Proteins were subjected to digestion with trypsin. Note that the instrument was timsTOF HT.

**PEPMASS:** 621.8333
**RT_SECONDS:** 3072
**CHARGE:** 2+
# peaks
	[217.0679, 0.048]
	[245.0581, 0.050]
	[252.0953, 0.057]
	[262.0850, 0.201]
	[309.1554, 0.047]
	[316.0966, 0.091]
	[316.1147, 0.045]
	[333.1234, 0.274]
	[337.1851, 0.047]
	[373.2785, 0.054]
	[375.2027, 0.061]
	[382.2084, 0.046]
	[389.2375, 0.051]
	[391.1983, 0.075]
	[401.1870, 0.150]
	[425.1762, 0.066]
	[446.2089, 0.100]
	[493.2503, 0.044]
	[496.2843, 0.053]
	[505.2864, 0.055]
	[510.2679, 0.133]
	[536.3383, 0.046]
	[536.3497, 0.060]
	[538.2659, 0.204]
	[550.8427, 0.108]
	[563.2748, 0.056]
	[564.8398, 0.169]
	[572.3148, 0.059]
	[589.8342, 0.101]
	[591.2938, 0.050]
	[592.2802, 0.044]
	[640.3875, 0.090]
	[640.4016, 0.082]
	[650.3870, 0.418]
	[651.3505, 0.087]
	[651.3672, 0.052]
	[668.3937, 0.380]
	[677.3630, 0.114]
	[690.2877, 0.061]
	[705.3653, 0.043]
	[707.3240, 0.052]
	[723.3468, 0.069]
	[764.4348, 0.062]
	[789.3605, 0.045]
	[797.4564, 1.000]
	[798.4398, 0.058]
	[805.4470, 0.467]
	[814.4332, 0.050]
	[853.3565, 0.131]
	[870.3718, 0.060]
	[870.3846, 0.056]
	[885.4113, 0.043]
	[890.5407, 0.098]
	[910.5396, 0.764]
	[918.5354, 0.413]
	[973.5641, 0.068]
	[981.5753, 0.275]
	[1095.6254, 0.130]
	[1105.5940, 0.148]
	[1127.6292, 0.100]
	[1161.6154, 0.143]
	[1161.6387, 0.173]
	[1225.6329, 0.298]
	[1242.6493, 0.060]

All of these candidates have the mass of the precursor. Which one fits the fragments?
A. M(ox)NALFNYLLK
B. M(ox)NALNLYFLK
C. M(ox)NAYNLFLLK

M(ox)NALFNYLLK, candidate A. Matched b and y ions: 12 for A, 7 for B and 7 for C.

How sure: 99%
Ion assignments:
373.28  y3
536.35  y4
650.39  y5
797.46  y6
910.54  y7
981.58  y8
1095.63  y9
262.09  b2
333.12  b3
446.21  b4
707.32  b6
870.38  b7
245.06  b2-NH3
316.10  b3-NH3
382.21  b4-CH4SO
690.29  b6-NH3
853.36  b7-NH3
589.83  precursor-CH4SO²⁺
1242.65  precursor
375.20  internal LFN
391.20  internal NYL
538.27  internal LFNY